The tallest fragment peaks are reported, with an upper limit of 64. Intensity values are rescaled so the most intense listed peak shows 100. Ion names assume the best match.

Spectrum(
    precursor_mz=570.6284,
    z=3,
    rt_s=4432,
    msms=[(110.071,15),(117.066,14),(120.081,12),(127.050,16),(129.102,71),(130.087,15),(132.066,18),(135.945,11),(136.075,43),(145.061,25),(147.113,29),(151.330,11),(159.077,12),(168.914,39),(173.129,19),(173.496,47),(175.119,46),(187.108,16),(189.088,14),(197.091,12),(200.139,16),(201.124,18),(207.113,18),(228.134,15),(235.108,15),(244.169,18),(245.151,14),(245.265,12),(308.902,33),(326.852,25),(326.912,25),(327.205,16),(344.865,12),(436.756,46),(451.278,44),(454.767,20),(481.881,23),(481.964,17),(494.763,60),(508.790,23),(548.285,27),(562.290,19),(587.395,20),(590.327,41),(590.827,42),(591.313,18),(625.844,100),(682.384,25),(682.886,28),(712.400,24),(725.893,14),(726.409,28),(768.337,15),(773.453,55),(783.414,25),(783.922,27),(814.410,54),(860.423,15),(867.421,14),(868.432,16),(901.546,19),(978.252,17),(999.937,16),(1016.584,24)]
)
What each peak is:
175.119	y1 +R
587.395	y4 +K[+58.0055]LL
773.453	y6 +GE
901.546	y7 +K
451.278	y7^2+
1016.584	y8 +D
508.790	y8^2+
590.327	y9^2+ +Y
625.844	y10^2+ +A
682.384	y11^2+ +I
725.893	y12^2+ +S
783.414	y13^2+ +D
145.061	b2 +GS
127.050	b2-18
117.066	a2
136.075	Y immonium
590.827	y9^2+ isotope
682.886	y11^2+ isotope
783.922	y13^2+ isotope
Possible identities:
#1 GSDSIAYDKGEK[+58.0055]LLR - 0.70
Measured neutral mass: 1708.863 Da

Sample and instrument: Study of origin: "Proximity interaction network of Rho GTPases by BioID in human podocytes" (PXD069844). Species: Homo sapiens. Sample conditions: material: immortalized podocytes, streptavidin pulldown; treatment: BioID bait Rac1; genotype: nucleotide-free mutant. Cleaved with trypsin. Acquisition instrument: Orbitrap Fusion.